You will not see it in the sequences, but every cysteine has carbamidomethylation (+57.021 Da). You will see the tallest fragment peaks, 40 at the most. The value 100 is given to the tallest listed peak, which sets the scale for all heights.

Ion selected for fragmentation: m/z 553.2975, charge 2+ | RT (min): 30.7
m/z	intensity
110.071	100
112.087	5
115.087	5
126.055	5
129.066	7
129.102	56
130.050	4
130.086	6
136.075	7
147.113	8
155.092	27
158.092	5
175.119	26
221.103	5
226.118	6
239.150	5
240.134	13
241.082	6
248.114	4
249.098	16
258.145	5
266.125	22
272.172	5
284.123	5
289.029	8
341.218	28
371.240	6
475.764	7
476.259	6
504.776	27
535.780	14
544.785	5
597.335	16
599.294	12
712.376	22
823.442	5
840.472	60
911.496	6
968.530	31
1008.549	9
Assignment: HQKIYNFR [firm]
PTMs: none
Calculated mass: 1104.5829 Da
Backbone bonds with an ion: 5 of 7
Source protein: Glycinin G1 (GY1, P04776)
Organism: Glycine max
Ions assigned: 110.071 -> imm. H, 840.472 -> y(6), 968.530 -> y(7), 175.119 -> y(1), 266.125 -> b(2), 712.376 -> y(5), 249.098 -> b(2)-NH3, 599.294 -> y(4), 136.075 -> imm. Y, 476.259 -> y(7)-NH3 2+, 823.442 -> y(6)-NH3, 158.092 -> y(1)-NH3, 544.785 -> parent-NH3 2+, 112.087 -> imm. R-NH3, 248.114 -> b(2)-H2O

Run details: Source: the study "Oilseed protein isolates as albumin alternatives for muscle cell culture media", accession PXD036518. Conditions of this sample: organism: Glycine max; material: soybean protein isolate; extract: alkaline extraction, acid precipitation, soluble at pH 7.2, ultrafiltration 3 kDa. Enzymatic digestion was performed using trypsin. Fragmentation by HCD; spectra measured on Orbitrap Exploris 480.